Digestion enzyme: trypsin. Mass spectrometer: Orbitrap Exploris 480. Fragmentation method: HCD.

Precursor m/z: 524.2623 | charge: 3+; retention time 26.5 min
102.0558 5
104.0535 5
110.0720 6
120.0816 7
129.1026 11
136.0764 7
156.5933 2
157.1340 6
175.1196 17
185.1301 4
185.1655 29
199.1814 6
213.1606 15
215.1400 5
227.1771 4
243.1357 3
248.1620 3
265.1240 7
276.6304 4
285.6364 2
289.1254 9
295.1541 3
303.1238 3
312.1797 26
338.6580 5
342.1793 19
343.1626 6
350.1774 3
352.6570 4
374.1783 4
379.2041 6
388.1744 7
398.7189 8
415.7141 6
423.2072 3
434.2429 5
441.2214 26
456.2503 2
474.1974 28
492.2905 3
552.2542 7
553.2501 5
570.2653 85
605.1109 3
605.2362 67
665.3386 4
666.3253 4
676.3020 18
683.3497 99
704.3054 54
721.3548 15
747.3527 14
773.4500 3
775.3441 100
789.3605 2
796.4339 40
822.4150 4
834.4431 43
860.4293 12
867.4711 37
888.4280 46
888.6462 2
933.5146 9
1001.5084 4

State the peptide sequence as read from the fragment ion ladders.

In neutral form, the 3+ precursor at m/z 524.2623 has a mass of 1569.765 Da.

y series (read from the C-terminus; start 19.018, water plus a proton):
y1 175.1196: +156.1018 = R
y2 312.1797: +137.0601 = H
y3 441.2214: +129.0417 = E
y4 570.2653: +129.0439 = E
y5 683.3497: +113.0844 = L/I
y6 796.4339: +113.0842 = L/I
y7 867.4711: +71.0372 = A
Spacing between the final y ion and MH+: 703.30 = a stretch of undetermined residues

Series: b; read from: N-terminus; start: a proton (1.007):
b? 474.1974: +473.1901 = a stretch of undetermined residues
b? 605.2362: +131.0388 = M
b? 704.3054: +99.0692 = V
b? 775.3441: +71.0387 = A
b? 888.4280: +113.0839 = L/I
b? 1001.5084: +113.0804 = L/I

Together the steps give [473.1901]MVALLEEHR, with each open stretch written as its mass. L is written for L/I.

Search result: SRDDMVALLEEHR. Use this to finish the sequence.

473.1901 = SRDD (calculated 473.187)
Whole peptide: calculated 1569.757 Da, measured 1569.765.

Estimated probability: 99%
Peak labels:
175.1196 → y1
312.1797 → y2
156.5933 → y2++
441.2214 → y3
570.2653 → y4
285.6364 → y4++
683.3497 → y5
342.1793 → y5++
796.4339 → y6
398.7189 → y6++
867.4711 → y7
434.2429 → y7++
474.1974 → b4
605.2362 → b5
303.1238 → b5++
704.3054 → b6
352.6570 → b6++
775.3441 → b7
388.1744 → b7++
888.4280 → b8
1001.5084 → b9
295.1541 → y2-NH3
423.2072 → y3-H2O
552.2542 → y4-H2O
276.6304 → y4-H2O++
665.3386 → y5-H2O
666.3253 → y5-NH3
747.3527 → a7
860.4293 → a8
157.1340 → int(AL-CO)
185.1301 → int(AL)
199.1814 → int(LL-CO)
215.1400 → int(LE-CO)
227.1771 → int(LL)
243.1357 → int(LE)
102.0558 → immonium E
104.0535 → immonium M
110.0720 → immonium H